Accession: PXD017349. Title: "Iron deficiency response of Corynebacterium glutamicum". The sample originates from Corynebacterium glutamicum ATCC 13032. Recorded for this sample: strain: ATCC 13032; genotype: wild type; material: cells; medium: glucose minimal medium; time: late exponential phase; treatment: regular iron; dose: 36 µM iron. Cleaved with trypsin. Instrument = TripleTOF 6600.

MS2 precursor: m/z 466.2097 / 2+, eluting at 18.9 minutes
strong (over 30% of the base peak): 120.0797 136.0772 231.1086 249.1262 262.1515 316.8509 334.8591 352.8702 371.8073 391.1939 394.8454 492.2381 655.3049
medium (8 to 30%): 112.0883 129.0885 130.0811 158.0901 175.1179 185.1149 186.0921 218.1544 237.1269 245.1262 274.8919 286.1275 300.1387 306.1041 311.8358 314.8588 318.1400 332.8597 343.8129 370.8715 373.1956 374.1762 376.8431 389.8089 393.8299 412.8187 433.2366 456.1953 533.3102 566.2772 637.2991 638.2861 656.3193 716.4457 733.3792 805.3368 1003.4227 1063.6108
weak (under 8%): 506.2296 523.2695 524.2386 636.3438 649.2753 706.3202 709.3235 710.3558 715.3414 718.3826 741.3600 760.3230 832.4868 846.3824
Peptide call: EFYTESR
Probability: 99%
Monoisotopic mass: 930.4083 Da | Mass error: -3.7 ppm | Cleavages seen: 5 of 6 | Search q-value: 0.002 | Organism: Corynebacterium glutamicum | Order taken from the database: E1-F2
Ion assignments: 175.1179 y1+, 262.1515 y2+, 391.1939 y3+, 492.2381 y4+, 655.3049 y5+, 158.0901 y1-NH3+, 245.1262 y2-NH3+, 637.2991 y5-H2O+, 249.1262 a2+, 112.0883 imm. R-NH3, 120.0797 imm. F, 136.0772 imm. Y